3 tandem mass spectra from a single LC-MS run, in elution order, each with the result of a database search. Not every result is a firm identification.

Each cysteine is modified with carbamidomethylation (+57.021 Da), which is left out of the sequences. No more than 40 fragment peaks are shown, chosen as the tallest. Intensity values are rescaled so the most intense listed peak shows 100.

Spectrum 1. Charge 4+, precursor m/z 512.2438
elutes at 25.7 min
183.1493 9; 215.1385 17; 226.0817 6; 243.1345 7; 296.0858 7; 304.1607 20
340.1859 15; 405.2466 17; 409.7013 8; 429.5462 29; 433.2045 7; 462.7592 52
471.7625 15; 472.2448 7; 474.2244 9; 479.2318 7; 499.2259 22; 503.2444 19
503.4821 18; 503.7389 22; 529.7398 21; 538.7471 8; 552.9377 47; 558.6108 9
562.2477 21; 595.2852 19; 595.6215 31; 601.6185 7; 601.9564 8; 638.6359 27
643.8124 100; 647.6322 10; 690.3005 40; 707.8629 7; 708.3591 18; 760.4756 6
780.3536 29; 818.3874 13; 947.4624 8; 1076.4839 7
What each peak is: internal LE-CO (215.1385), b(2)-NH3 (226.0817), internal LE (243.1345), y(2) (304.1607), internal PLE (340.1859), y(6) 2+ (409.7013), y(10) 3+ (429.5462), y(3) (433.2045), y(11) 3+ (472.2448), y(7) 2+ (474.2244), y(8)-H2O 2+ (529.7398), y(8) 2+ (538.7471), y(4) (562.2477), y(9) 2+ (595.2852), y(14) 3+ (601.9564), y(10) 2+ (643.8124), y(5) (690.3005), y(11) 2+ (707.8629), y(6) (818.3874), y(8) (1076.4839)
Candidate: NQEQ(deam)MKPLEEKQEEER, 35%; alternatively NQEQMKPLEEKQEEER isolated at M+1, 35%; alternatively N(deam)QEQMKPLEEKQEEER, 20%; alternatively NQ(deam)EQMKPLEEKQEEER, 10%
Source protein: 26S proteasome regulatory subunit 4 (PSMC1, P62191)
Location: 81-96
Protein's organism: Homo sapiens

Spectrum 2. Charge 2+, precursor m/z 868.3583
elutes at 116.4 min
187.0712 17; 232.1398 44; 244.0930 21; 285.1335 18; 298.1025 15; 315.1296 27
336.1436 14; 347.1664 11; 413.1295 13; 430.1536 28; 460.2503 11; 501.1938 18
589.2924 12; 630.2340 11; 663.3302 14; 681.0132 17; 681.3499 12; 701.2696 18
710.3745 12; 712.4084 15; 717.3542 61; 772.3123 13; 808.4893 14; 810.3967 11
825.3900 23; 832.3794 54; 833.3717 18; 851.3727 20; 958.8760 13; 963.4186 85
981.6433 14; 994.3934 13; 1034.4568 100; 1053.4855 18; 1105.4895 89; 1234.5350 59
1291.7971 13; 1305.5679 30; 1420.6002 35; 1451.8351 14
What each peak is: b(2) (187.0712), y(2) (232.1398), internal QD (244.0930), b(3)-NH3 (298.1025), b(3) (315.1296), y(3) (347.1664), b(4)-NH3 (413.1295), b(4) (430.1536), y(4) (460.2503), b(5) (501.1938), y(5) (589.2924), b(6) (630.2340), b(7) (701.2696), y(7) (717.3542), b(8) (772.3123), y(8) (832.3794), y(9) (963.4186), y(10) (1034.4568), y(11) (1105.4895), y(12) (1234.5350), y(13) (1305.5679), y(14) (1420.6002)
Candidate: DAQDAEAAMDGAELDGR isolated at M+1, 90%
Intensity explained: 74%
Source protein: Serine/arginine-rich splicing factor 8 (SRSF8, Q9BRL6)
Location: 67-83
Protein's organism: Homo sapiens

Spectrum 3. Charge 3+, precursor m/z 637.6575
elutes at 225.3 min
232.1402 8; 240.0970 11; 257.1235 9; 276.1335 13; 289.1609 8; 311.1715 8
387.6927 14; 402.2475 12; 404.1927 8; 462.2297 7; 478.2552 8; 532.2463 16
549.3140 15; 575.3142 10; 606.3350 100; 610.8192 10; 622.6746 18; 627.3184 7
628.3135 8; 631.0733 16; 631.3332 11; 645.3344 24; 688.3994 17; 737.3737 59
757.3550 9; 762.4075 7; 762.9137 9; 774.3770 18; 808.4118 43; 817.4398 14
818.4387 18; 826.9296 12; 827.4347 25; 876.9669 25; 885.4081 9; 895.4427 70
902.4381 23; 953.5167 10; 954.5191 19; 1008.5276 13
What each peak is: internal QQ (257.1235), b(2) (276.1335), y(2) (289.1609), y(3) (402.2475), b(3) (404.1927), b(4) (532.2463), y(4) (549.3140), y(5) (606.3350), b(5)-H2O (627.3184), b(5)-NH3 (628.3135), b(5) (645.3344), y(6) (737.3737), b(6)-NH3 (757.3550), b(6) (774.3770), y(7) (808.4118), b(7)-NH3 (885.4081), y(8) (895.4427), b(7) (902.4381), y(9) (1008.5276)
Candidate: FQQQLEQLSAMGFLNR isolated at M+1, 90%
Intensity explained: 63%
Source protein: Ubiquilin-1 (UBQLN1, Q9UMX0)
Location: 547-562
Protein's organism: Homo sapiens

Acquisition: The sample under study is from Homo sapiens. Conditions of this sample: material: cell lysate tryptic digest; method: 1D RP UHPLC-MS/MS, 360 min gradient. Digestion was done with trypsin. The experiment used HCD for fragmentation.